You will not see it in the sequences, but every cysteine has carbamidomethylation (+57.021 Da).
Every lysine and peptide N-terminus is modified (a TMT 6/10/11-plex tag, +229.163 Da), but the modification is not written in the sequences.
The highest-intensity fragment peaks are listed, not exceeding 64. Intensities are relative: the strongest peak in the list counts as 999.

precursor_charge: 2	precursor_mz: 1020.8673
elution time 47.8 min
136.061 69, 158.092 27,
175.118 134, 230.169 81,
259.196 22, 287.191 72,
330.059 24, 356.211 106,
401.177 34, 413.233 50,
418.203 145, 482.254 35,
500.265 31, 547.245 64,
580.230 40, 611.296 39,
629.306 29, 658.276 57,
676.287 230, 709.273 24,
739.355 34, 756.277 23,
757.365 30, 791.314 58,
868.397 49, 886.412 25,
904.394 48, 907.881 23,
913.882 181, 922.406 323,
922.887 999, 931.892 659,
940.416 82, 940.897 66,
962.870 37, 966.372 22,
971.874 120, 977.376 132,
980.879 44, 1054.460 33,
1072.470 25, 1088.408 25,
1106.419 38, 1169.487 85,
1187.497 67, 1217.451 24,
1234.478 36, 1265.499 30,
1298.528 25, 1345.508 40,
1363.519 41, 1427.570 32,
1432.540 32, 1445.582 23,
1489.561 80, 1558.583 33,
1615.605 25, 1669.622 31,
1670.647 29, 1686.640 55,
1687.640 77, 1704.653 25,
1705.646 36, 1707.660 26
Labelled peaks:
  175.118 y1
  418.203 y4
  547.245 y5
  676.287 y6
  791.314 y7
  977.376 y9
  1106.419 y10
  1234.478 y11
  1363.519 y12
  287.191 b1
  158.092 y1-NH3
  401.177 y4-NH3
  658.276 y6-H2O
  1088.408 y10-H2O
  1217.451 y11-NH3
  1345.508 y12-H2O
  1432.540 y13-H3PO4
  1489.561 y14-H3PO4
  356.211 b2-H3PO4
  413.233 b3-H3PO4
  580.230 b4-H3PO4
  709.273 b5-H3PO4
  966.372 b7-H3PO4
  259.196 a1
  971.874 precursor-H3PO4 2+
  230.169 cleaved tag
Hits:
1. GS[Phospho]GS[Phospho]EQEGEDEEGGER (high)
Matched intensity: 33%
Protein's organism: Homo sapiens
Observed mass: 2039.720 Da
Order not shown by the fragments: S2-S4, G8-E9, G13-E15

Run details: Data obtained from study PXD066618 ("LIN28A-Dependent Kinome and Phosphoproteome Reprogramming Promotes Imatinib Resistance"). Sample origin: Homo sapiens. The study compares the proteome and phosphoproteome of the K562 chronic myeloid leukemia cell line with an imatinib-resistant derivative (ImR), cultured with or without imatinib, to find mediators of tyrosine kinase inhibitor resistance. Further TMT plexes compare ImR cells with LIN28A shRNA knockdown against scrambled control, and K562 cells overexpressing LIN28A against empty vector. Each run is a high-pH fraction of one multiplexed TMT-11plex pool, so conditions are mixed within each run. Sample conditions: material: cells; medium: IMDM with GlutaMAX and 10% fetal bovine serum; extract: pSer/pThr phosphopeptides (Ti4+-IMAC). The sample was digested using trypsin. How were the spectra acquired? On Q Exactive Plus, using HCD.